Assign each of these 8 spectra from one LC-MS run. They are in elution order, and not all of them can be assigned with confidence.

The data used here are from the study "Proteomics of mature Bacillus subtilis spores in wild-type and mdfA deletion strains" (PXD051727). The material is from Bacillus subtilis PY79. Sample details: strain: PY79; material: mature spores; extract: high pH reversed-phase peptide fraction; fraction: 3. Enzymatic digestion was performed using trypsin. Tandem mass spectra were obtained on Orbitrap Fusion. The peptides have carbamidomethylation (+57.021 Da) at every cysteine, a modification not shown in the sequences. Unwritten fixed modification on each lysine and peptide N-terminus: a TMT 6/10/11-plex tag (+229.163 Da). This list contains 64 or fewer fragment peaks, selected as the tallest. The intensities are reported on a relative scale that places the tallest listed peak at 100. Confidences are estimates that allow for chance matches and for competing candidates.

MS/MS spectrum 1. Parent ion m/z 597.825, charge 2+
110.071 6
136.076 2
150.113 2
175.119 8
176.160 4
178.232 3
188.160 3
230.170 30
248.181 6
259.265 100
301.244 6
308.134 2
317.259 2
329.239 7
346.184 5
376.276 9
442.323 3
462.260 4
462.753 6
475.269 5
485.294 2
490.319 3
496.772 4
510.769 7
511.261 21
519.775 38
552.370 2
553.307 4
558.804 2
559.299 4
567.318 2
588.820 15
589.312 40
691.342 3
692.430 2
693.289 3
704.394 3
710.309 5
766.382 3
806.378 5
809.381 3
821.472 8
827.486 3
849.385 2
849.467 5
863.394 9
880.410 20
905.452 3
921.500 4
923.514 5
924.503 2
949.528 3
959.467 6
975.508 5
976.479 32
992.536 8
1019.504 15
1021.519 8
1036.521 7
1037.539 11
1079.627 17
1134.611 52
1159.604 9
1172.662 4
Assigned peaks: none
Putative IDs: unidentified

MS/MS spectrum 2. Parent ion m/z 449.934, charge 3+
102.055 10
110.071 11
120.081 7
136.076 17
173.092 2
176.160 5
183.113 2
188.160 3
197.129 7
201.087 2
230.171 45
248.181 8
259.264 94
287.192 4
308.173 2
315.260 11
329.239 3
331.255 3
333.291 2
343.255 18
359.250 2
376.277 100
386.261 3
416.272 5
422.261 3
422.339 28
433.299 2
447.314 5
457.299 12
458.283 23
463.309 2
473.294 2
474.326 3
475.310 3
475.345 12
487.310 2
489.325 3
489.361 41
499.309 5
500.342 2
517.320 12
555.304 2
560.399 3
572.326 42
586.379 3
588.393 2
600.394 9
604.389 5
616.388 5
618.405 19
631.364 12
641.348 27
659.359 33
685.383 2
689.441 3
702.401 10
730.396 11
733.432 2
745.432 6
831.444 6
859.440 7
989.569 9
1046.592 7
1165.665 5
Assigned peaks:
  376.277 y1 +K
  489.361 y2 +L
  618.405 y3 +E
  689.441 y4 +A
  343.255 b1 +I
  458.283 b2 +N(+0.98)
  572.326 b3 +N
  659.359 b4 +S
  730.396 b5 +A
  859.440 b6 +E
  359.250 y1-NH3
  600.394 y3-H2O
  555.304 b3-NH3
  641.348 b4-H2O
  315.260 a1
  631.364 a4
  702.401 a5
  831.444 a6
  173.092 int(AE-CO)
  201.087 int(AE)
  102.055 imm(E)
  230.171 whole tag
Putative IDs: {"IN(+0.98)NSAELK": "65%", "INN(+0.98)SAELK": "35%"}
The peaks do not settle the modification site.

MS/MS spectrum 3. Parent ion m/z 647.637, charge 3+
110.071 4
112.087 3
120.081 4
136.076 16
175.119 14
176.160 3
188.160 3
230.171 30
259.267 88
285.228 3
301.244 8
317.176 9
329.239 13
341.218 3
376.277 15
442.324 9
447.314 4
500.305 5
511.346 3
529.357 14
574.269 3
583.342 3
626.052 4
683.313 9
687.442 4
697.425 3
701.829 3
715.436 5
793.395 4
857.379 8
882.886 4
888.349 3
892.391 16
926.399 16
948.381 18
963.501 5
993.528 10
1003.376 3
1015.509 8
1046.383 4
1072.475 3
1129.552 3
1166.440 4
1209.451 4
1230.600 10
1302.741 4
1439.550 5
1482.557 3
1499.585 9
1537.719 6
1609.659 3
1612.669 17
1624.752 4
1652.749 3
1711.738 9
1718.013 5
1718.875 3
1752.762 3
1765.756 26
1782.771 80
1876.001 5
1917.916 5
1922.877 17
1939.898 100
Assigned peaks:
  175.119 y1 +R
  683.313 y6
  926.399 y8 +NE
  1499.585 y12
  1612.669 y13 +I
  329.239 b1 +V
  442.324 b2 +I
  529.357 b3 +S
  715.436 b4 +W
  1015.509 b6 +YD(+21.98)
  1129.552 b7 +N
  1652.749 b12
  1046.383 y9-NH3
  1209.451 y10-NH3
  1482.557 y12-NH3
  511.346 b3-H2O
  697.425 b4-H2O
  301.244 a1
  687.442 a4
  1624.752 a12
  112.087 imm(R-NH3)
  136.076 imm(Y)
  230.171 whole tag
Putative IDs: {"VISWYDNESGYSNR + a sodium ion in place of a proton (+21.982 Da) (site open)": "90%"}

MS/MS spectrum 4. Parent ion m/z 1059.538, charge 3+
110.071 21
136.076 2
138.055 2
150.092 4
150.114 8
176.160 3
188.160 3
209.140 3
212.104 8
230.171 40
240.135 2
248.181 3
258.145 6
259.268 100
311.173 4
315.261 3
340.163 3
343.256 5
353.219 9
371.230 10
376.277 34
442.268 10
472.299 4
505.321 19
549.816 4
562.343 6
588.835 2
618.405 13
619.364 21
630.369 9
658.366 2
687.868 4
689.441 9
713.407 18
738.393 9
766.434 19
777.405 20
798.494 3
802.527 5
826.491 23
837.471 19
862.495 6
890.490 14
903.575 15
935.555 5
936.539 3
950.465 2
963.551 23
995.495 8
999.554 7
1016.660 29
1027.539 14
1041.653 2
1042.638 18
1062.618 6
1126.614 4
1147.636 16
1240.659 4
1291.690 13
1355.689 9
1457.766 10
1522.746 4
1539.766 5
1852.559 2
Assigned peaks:
  376.277 y1 +K
  505.321 y2 +E
  562.343 y3 +G
  619.364 y4 +G
  766.434 y5 +F
  837.471 y6 +A
  936.539 y7 +V
  1147.636 y9 +PN
  343.256 b1 +I
  472.299 b2 +E
  630.369 b4 +TG
  777.405 b5 +M(+15.99)
  890.490 b6 +I
  1027.539 b7 +H
  1126.614 b8 +V
  1240.659 b9 +N
  1355.689 b10 +D
  950.465 b15++
  713.407 b5-CH4SO
  826.491 b6-CH4SO
  963.551 b7-CH4SO
  1062.618 b8-CH4SO
  1291.690 b10-CH4SO
  1539.766 b12-H2O
  315.261 a1
  862.495 a6
  999.554 a7
  311.173 int(PNV)
  110.071 imm(H)
  230.171 whole tag
Putative IDs: {"IETGM(+15.99)IHVNDTTINDEPNVAFGGEK selected as M+1": "98%"}

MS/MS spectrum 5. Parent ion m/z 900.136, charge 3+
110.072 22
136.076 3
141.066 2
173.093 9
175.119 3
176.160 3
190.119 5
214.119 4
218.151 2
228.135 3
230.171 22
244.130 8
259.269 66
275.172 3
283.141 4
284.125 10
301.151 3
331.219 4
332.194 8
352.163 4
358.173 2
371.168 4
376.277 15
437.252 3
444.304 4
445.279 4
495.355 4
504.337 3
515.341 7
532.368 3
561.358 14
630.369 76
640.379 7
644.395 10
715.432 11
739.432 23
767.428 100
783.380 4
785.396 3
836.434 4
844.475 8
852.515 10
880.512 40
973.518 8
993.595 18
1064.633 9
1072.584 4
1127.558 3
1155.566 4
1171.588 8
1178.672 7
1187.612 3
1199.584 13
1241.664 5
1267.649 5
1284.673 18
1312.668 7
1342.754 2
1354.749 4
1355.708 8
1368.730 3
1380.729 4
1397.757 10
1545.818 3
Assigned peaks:
  376.277 y1 +K
  504.337 y2 +Q
  561.358 y3 +G
  331.219 b1 +T
  444.304 b2 +L
  515.341 b3 +A
  630.369 b4 +D
  767.428 b5 +H
  880.512 b6 +L
  993.595 b7 +L
  1064.633 b8 +A
  1178.672 b9 +N
  644.395 y4-CH4SO
  715.432 y5-CH4SO
  844.475 y6-CH4SO
  973.518 y7-CH4SO
  1072.584 y8-CH4SO
  1187.612 y9-CH4SO
  1355.708 y11-CH4SO
  1545.818 b13-NH3
  739.432 a5
  852.515 a6
  284.125 int(PAD)
  110.072 imm(H)
  230.171 whole tag
Putative IDs: {"TLADHLLANTPADVEEAM(+15.99)GQK": "99%"}

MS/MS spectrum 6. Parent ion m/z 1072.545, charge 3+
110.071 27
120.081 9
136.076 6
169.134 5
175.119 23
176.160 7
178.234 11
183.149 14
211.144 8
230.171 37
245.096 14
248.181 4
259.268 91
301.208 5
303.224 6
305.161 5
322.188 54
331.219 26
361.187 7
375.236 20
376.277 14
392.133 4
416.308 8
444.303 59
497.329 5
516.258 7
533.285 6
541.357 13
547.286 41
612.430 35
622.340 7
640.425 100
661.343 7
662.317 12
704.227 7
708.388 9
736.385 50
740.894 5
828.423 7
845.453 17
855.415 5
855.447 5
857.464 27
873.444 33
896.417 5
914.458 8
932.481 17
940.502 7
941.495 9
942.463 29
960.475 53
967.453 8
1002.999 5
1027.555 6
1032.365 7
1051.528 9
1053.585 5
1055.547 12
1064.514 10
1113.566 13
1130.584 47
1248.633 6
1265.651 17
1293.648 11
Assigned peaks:
  175.119 y1 +R
  375.236 y3 +SL
  547.286 y5 +GD
  662.317 y6 +N(+0.98)
  896.417 y8 +SF
  967.453 y9 +A
  301.208 b1 +A
  622.340 b4 +TYG
  736.385 b5 +N
  873.444 b6 +H
  960.475 b7 +S
  1130.584 b9 +LG
  1293.648 b10 +Y
  942.463 b7-H2O
  1055.547 b8-H2O
  1113.566 b9-NH3
  708.388 a5
  845.453 a6
  932.481 a7
  1265.651 a10
  110.071 imm(H)
  120.081 imm(F)
  136.076 imm(Y)
  230.171 whole tag
Putative IDs: {"ATYGNHSLGYPILGTEETLASFN(+0.98)GDSLR selected as M+2": "90%"}

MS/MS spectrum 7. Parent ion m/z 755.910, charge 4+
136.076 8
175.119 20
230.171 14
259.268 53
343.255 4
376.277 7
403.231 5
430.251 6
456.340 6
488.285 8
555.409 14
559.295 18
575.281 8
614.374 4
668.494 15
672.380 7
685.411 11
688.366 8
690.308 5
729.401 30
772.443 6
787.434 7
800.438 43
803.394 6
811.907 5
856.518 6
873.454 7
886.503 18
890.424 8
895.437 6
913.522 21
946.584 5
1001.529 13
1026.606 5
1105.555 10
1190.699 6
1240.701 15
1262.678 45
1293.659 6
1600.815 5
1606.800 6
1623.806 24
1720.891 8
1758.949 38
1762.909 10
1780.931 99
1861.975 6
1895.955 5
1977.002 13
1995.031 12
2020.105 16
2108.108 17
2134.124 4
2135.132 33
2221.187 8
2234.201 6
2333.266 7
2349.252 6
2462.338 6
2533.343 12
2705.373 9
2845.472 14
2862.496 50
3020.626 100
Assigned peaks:
  175.119 y1 +R
  488.285 y4 +IAE
  688.366 y6 +AE
  787.434 y7 +V
  886.503 y8 +V
  1001.529 y9 +D
  1758.949 y14
  1895.955 y15 +D(+21.98)
  1995.031 y16 +V
  2108.108 y17 +I
  2221.187 y18 +I
  2349.252 y20 +GA
  2462.338 y21 +L
  430.251 b2 +AE
  559.295 b3 +E
  672.380 b4 +L
  729.401 b5 +G
  800.438 b6 +A
  913.522 b7 +I
  1026.606 b8 +I
  1262.678 b10 +VD(+21.98)
  2020.105 b15
  2135.132 b16 +D
  2234.201 b17 +V
  2333.266 b18 +V
  2533.343 b20 +AE
  1977.002 y16-H2O
  772.443 a6
  3020.626 parent
  873.454 int(PSKTDD)
  230.171 whole tag
Putative IDs: {"AEELGAIIVDPSKTDDVVAEIAER with a sodium ion in place of a proton (+21.982 Da); the site is not settled": "90%"}

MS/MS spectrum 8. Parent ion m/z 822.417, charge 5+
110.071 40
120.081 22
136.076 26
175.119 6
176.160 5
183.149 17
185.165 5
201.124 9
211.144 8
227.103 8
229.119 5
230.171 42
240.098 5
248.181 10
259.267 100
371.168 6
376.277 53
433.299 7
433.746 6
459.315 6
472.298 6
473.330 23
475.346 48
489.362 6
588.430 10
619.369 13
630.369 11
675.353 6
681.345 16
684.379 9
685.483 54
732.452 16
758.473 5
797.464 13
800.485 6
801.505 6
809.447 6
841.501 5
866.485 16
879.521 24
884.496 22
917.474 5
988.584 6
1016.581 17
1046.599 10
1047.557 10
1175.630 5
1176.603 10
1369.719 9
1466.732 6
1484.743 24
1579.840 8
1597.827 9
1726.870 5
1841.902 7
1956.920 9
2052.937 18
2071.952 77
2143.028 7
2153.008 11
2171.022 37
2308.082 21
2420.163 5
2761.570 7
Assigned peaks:
  376.277 y1 +K
  475.346 y2 +V
  588.430 y3 +I
  685.483 y4 +P
  472.298 b2 +EL
  619.369 b3 +F
  732.452 b4 +I
  879.521 b5 +F
  1016.581 b6 +H
  1369.719 b9 +HTD
  1484.743 b10 +D
  1597.827 b11 +I
  1726.870 b12 +E
  1841.902 b13 +D
  1956.920 b14 +D
  2071.952 b15 +D
  2171.022 b16 +V
  2308.082 b17 +H
  1466.732 b10-H2O
  2153.008 b16-H2O
  988.584 a6
  2143.028 a16
  183.149 int(PI-CO)
  201.124 int(DI-CO)
  211.144 int(PI)
  229.119 int(DI)
  110.071 imm(H)
  120.081 imm(F)
  230.171 whole tag
Putative IDs: {"ELFIFHHTDDIEDDDVHIVEDDTIDITPIVK selected as M+1": "45%", "ELFIFHHTDDIEDDDVHIVEDDTIDLTPIVK selected as M+1": "45%"}
Mass alone cannot separate the I and L versions.